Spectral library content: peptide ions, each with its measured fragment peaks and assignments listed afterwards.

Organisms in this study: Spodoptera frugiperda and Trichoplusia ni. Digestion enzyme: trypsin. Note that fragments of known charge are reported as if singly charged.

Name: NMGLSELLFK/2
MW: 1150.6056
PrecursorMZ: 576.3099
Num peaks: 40
129.102 42 y1-H2O
147.113 66 y1
153.066 61
167.056 15
170.092 422
173.075 17
178.238 21
201.069 21
201.124 47 LS internal
217.082 37 SE internal
218.096 308 a2
229.065 54 b2-NH3
239.095 80
246.091 253 b2
269.058 15
285.010 44
294.181 161 y2
299.062 80
303.112 111 b3
330.165 73 LSE internal
355.070 282
369.178 18
387.188 44 GLSE internal
407.267 74 y3
415.040 15
418.997 20
443.251 52 LSEL internal
472.273 37
482.262 45
500.272 67
520.350 95 y4
559.286 38
585.361 19
613.355 21
649.393 50 y5
736.423 252 y6
737.439 70
849.511 163 y7
906.529 999 y8
1047.557 218
ID confidence: 0.99

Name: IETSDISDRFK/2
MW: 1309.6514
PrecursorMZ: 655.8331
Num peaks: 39
127.013 10
129.102 13 y1-H2O
147.113 24 y1
189.087 16 TS internal
213.087 11
215.139 286 a2
243.134 320 b2
286.106 13 TSD-H2O internal
304.114 74 TSD internal
326.171 17 b3-H2O
344.182 51 b3
383.212 15 y6^2
413.199 15 b4-H2O
450.283 102 y3
484.252 19 y8^2
484.747 15
525.771 17 y9-H2O^2
528.233 16 b5-H2O
546.242 25 b5
565.308 41 y4
581.278 25
637.337 18
638.318 15
646.825 81 precursor-H2O^2
652.340 235 y5
765.425 232 y6
839.393 17
880.453 245 y7
940.435 47
949.475 40 y8-H2O
967.487 250 y8
968.475 81
1024.522 15
1050.516 72 y9-H2O
1068.534 999 y9
1179.568 128 y10-H2O
1197.572 147 y10
1197.588 147
1310.664 498 precursor
ID confidence: 0.99